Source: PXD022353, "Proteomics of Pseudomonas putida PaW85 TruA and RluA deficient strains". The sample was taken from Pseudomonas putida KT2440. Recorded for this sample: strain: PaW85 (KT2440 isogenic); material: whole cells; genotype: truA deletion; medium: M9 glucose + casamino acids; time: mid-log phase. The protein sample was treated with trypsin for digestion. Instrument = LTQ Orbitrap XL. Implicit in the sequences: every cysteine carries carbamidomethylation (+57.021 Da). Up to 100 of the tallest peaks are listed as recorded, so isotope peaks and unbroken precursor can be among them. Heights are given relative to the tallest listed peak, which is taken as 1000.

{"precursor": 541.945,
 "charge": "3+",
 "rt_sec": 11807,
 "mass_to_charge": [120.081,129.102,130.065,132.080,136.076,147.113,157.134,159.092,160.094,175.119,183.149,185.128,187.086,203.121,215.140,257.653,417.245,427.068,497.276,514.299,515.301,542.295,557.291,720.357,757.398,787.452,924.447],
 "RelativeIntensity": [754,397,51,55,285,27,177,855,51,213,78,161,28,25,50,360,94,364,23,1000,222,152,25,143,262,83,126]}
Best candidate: KELADYFGWPLER
Match confidence: 99%
Chemical formula: C77H110N18O21
Explained intensity: 78%
Bonds covered: 7 of 12
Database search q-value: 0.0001
Protein match: Glycosyl transferase WbpY (wbpY, Q88LX6)
Residues: 157-169
Matched peaks:
- 120.081: imm F
- 136.076: imm Y
- 157.134: int(LA-CO)
- 159.092: imm W
- 160.094: imm W isotope
- 175.119: y1
- 185.128: int(LA)
- 257.653: y4++
- 417.245: y3
- 497.276: y4-NH3
- 514.299: y4
- 515.301: y4 isotope
- 557.291: b5
- 720.357: b6
- 757.398: y6
- 924.447: b8